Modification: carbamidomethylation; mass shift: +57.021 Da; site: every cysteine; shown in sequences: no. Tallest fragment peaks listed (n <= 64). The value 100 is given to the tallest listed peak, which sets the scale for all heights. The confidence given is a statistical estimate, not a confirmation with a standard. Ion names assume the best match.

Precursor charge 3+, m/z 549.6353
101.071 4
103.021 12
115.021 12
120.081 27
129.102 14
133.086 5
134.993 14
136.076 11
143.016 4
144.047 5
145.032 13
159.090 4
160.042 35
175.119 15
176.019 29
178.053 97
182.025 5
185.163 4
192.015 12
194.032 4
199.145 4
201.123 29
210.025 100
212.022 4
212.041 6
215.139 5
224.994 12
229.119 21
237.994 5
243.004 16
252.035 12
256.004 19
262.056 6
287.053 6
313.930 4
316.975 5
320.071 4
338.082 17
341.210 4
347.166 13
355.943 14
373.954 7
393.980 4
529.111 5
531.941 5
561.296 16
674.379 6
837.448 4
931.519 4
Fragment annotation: 175.12 y1, 347.17 y3, 561.30 y5, 674.38 y6, 931.52 y9, 229.12 b2, 201.12 a2
Top candidate: DLVSSLTSGLLTIGDR
Estimated probability: 0.90
PTMs: none | Molecular formula: C70H123N19O26 | Monoisotopic mass: 1645.8887 Da | Precursor error: -2.8 ppm | Explained intensity: 15% | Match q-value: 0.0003 | Precursor neutral mass: 1645.884 Da | Residues whose order the peaks leave open: D1-L2, V3-T7, S8-L10, T12-I13, G14-D15

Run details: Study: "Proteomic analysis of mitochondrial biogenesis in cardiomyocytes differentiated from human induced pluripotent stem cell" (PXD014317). Species listed for the study: Homo sapiens and Mus musculus. Experimental condition: material: iPSC-derived cardiomyocytes; time: day 105 of differentiation; extract: mitochondria-enriched protein extract. Digest: trypsin. These spectra were measured on Q Exactive.